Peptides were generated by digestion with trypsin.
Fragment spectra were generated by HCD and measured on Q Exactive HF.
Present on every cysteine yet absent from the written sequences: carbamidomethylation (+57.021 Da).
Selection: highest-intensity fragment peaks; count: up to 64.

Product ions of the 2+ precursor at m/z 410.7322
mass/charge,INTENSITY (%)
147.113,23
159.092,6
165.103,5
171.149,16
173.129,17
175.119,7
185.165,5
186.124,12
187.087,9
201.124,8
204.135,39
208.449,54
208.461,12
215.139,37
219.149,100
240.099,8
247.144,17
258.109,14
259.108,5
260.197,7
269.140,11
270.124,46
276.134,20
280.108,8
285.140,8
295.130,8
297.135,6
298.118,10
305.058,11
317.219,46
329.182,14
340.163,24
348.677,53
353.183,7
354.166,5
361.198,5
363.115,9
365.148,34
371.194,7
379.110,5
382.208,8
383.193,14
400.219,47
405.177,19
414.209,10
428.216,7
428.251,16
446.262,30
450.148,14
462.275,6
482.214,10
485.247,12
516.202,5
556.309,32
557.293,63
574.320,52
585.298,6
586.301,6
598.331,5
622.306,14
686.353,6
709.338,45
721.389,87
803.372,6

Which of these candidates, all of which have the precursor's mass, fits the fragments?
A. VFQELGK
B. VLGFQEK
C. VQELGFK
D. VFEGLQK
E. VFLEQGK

Best fit: A
A count of matched b and y ions gives 8 for A, 3 for B, 3 for C, 5 for D and 6 for E.

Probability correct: 0.99
Assigned peaks: [(147.113, "y1+ +K"), (204.135, "y2+ +G"), (317.219, "y3+ +L"), (446.262, "y4+ +E"), (574.320, "y5+ +Q"), (721.389, "y6+ +F"), (361.198, "y6++"), (247.144, "b2+ +VF"), (186.124, "y2-H2O+"), (428.251, "y4-H2O+"), (556.309, "y5-H2O+"), (557.293, "y5-NH3+"), (219.149, "a2+"), (240.099, "internal QE-H2O"), (258.109, "internal QE"), (276.134, "internal FQ"), (353.183, "internal QEL-H2O"), (371.194, "internal QEL"), (405.177, "internal FQE"), (428.216, "internal QELG")]